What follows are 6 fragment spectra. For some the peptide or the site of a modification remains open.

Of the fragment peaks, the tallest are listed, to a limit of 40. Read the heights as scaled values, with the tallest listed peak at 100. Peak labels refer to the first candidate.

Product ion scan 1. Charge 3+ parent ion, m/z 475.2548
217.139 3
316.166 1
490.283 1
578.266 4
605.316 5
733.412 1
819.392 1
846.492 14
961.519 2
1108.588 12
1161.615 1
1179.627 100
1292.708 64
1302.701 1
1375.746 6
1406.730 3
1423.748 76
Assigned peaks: y5 = 733.412 | y6 +L = 846.492 | y8 +DF = 1108.588 | y9 +A = 1179.627 | y10 +L = 1292.708 | b3 +MLA = 316.166 | y9-H2O = 1161.615 | prec = 1423.748
Ranked matches: {"MLADFLSKEK[hydroxyisobutyryl]R": 0.55, "MLADFLSK[hydroxyisobutyryl]EKR": 0.35}

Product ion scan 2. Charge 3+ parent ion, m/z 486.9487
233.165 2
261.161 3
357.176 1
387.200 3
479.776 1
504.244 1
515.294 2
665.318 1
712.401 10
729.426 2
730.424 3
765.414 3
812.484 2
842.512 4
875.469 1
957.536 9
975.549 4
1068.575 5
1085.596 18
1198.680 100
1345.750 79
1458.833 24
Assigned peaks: y3 +PDR = 387.200 | y4 +K = 515.294 | y5 +K[hydroxyisobutyryl] = 729.426 | y6 +I = 842.512 | y7 +D = 957.536 | y8 +Q = 1085.596 | y9 +L = 1198.680 | y10 +F = 1345.750 | b2 +IF = 261.161 | y8-NH3 = 1068.575 | b6-H2O = 712.401 | a2 = 233.165 | prec = 1458.833 | int(LQD) = 357.176 | int(FLQD) = 504.244
Ranked matches: {"IFLQDIK[hydroxyisobutyryl]KPDR": 0.85}
Modified residues: hydroxyisobutyrylation on K7
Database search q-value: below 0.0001

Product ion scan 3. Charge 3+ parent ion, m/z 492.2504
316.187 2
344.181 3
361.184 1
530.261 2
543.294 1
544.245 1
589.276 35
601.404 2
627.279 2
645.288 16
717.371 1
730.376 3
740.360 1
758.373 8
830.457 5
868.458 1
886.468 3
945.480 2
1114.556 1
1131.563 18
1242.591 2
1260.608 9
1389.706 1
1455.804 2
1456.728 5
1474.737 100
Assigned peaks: y3 +ADR = 361.184 | y5 +PM = 589.276 | y6 +K = 717.371 | y7 +L = 830.457 | y8 +D = 945.480 | y9 +W = 1131.563 | y10 +E = 1260.608 | b2 +K[hydroxyisobutyryl]E = 344.181 | b3 +W = 530.261 | b4 +D = 645.288 | b5 +L = 758.373 | b6 +K = 886.468 | b8 +PM = 1114.556 | y10-H2O = 1242.591 | b4-H2O = 627.279 | b5-H2O = 740.360 | b6-H2O = 868.458 | a2 = 316.187 | a5 = 730.376 | prec = 1474.737 | int(WDLK) = 543.294
Ranked matches: {"K[hydroxyisobutyryl]EWDLKPMADR": 0.90}
Modified residues: hydroxyisobutyrylation on K1
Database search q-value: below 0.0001

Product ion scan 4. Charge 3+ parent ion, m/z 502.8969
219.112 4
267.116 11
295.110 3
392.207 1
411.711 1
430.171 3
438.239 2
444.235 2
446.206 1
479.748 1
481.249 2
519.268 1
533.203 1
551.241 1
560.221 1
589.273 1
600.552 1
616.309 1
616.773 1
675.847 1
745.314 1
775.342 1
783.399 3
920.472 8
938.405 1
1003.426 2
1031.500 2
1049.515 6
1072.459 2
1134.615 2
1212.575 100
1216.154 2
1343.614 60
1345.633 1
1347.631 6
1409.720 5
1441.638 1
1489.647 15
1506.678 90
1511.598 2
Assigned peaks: y3 +YQK = 438.239 | y5 +K[hydroxyisobutyryl]M = 783.399 | y5++ = 392.207 | y6 +H = 920.472 | y7 +E = 1049.515 | y8 +Y = 1212.575 | y9 +M = 1343.614 | b2 +YM = 295.110 | b6 = 938.405 | y7-H2O = 1031.500 | a2 = 267.116 | a3 = 430.171 | prec = 1506.678
Ranked matches: {"YMYEHK[hydroxyisobutyryl]MYQK": 0.90}
Modified residues: hydroxyisobutyrylation on K6
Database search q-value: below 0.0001

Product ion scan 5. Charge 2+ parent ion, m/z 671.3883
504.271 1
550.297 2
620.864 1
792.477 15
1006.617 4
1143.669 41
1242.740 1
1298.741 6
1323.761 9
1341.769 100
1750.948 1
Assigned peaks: y6 = 792.477 | y7 +K[hydroxyisobutyryl] = 1006.617 | y8 +H = 1143.669 | y9++ +P = 620.864 | b4 = 550.297 | prec = 1341.769
Ranked matches: {"TPHK[hydroxyisobutyryl]PFLLFR": 0.40}

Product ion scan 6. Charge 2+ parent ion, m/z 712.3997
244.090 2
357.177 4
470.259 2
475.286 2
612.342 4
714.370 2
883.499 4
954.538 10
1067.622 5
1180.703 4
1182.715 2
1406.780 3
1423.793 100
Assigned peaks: y4 = 475.286 | y7 +AK[Lactyl]H = 883.499 | y8 +A = 954.538 | y9 +L = 1067.622 | y10 +L = 1180.703 | b2 +DQ = 244.090 | b3 +L = 357.177 | b4 +L = 470.259 | b6 +AA = 612.342 | prec = 1423.793
Ranked matches: {"DQLLAAK[Lactyl]HIQSK": 0.85}
Modified residues: lactylation on K7
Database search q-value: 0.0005

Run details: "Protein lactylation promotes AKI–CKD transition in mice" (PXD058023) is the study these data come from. The biological source of the sample is Mus musculus. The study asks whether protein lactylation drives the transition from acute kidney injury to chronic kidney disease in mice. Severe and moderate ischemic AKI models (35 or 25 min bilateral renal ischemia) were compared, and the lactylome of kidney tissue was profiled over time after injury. Proteins were digested with trypsin. The instrument used was timsTOF Pro. The software merged each recognised isotope cluster into one peak at charge 1.